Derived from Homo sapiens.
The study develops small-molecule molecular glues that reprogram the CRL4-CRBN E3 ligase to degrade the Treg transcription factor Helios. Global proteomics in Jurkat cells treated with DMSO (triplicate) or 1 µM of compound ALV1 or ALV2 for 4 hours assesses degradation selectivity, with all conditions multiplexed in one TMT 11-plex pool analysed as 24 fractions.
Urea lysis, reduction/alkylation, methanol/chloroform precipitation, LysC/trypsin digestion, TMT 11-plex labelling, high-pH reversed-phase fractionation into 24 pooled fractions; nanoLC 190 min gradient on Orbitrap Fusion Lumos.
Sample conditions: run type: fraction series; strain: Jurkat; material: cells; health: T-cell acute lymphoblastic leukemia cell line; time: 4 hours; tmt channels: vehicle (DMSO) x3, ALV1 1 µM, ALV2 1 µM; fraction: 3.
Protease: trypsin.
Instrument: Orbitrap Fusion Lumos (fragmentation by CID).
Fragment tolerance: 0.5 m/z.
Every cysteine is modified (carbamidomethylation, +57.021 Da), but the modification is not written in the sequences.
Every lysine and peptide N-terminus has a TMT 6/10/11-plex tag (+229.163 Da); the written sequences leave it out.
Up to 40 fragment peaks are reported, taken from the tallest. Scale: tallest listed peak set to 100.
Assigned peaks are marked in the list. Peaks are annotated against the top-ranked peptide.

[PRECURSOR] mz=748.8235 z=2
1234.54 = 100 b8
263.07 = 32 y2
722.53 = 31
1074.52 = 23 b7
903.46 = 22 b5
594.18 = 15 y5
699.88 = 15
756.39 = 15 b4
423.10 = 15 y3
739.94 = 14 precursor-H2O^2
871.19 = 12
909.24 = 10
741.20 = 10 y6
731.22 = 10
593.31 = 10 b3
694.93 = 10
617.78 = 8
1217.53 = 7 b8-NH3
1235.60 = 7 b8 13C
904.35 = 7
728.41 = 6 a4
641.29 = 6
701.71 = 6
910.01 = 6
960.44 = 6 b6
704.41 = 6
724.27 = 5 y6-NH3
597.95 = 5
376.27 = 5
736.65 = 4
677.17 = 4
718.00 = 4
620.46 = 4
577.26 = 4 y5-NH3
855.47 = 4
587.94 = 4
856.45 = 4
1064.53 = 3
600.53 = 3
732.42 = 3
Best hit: FSEYFGNCPM(ox)
Reliability: firm, 99%
Chemical formula: C64[13C]4H94N13[15N]O20S2
Explained intensity: 63%
Protein: ATP-dependent DNA/RNA helicase DHX36 (DHX36, Q9H2U1)
Neutral mass: 1495.632 Da
Termini: one end was not made by the enzyme
Residues the ladder does not order: F1-E3, P9-M10